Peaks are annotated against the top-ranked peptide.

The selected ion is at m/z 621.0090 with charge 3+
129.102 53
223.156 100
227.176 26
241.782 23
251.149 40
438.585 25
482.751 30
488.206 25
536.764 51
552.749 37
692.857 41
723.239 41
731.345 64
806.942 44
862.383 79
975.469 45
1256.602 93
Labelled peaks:
223.156 → a2
1256.602 → y11
862.383 → y7
731.345 → y6
536.764 → y9^2
975.469 → y8
692.857 → y12^2
251.149 → b2
227.176 → int IL
Peptide candidates: {"HILLKPSPIMNDQQAR": "90%"}
Modifications: none
Formula: C81H137N25O23S
Error: +0.6 ppm
Intensity explained: 66%
Backbone bonds with an ion: 7 of 15
Measured neutral mass: 1860.005 Da

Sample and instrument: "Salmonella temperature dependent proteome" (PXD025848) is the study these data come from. The sample is from Salmonella enterica subsp. enterica serovar Typhimurium str. 14028S. Conditions of this sample: strain: 14028s (NCTC 12023); genotype: wild type; material: whole cell lysate; treatment: growth temperature 20 °C; medium: LB medium. Digestion protease: trypsin. Mass spectrometer: Q Exactive.